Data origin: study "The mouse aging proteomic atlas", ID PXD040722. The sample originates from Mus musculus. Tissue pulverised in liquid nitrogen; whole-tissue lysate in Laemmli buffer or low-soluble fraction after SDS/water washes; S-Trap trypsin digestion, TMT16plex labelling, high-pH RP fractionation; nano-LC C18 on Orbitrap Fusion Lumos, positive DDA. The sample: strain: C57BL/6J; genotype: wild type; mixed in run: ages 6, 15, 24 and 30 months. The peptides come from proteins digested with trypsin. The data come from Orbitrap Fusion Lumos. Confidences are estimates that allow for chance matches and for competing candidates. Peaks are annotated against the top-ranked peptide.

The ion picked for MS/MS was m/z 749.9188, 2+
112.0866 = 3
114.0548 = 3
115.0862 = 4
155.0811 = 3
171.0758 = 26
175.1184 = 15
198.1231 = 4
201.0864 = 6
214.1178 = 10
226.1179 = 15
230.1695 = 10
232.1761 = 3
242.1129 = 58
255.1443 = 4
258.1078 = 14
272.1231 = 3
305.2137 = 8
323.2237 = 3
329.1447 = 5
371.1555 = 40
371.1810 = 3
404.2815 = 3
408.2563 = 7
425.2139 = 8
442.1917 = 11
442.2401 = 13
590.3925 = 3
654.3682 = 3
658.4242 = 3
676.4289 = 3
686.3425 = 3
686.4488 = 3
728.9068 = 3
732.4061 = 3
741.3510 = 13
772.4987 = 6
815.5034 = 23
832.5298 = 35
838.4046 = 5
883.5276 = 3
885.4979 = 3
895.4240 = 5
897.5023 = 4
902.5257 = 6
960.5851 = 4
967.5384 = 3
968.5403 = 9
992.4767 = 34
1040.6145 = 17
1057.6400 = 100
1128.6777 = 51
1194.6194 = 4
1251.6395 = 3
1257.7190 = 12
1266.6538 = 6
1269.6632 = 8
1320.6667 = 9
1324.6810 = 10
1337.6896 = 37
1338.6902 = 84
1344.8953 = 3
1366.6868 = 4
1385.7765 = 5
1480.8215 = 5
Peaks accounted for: 112.0866 R-NH3 immonium | 114.0548 b1 | 171.0758 b2 | 175.1184 y1 | 198.1231 internal-PQ-CO | 201.0864 internal-AE | 214.1178 a3 | 226.1179 internal-PQ | 242.1129 b3 | 258.1078 internal-GAE | 272.1231 internal-AEA | 305.2137 cleaved tag | 329.1447 internal-GAEA | 371.1555 b4 | 442.1917 b5 | 590.3925 y2-NH3 | 815.5034 y4-NH3 | 832.5298 y4 | 883.5276 internal-PQPQK(+304.21) | 960.5851 y5 | 1040.6145 y6-NH3 | 1057.6400 y6 | 1128.6777 y7 | 1257.7190 y8 | 1385.7765 y10
Sequences that fit:
1) (+42.01)-AGAEAPQPQK(+304.21)R - 0.99
Mods: acetylation on the N-terminus and a TMTpro tag on K10
Chemical formula: C58[13C]7H108N18[15N]2O20
Monoisotopic mass: 1497.8224 Da
Backbone bonds with an ion: 8 of 10
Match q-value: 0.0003
Measured neutral mass: 1497.823 Da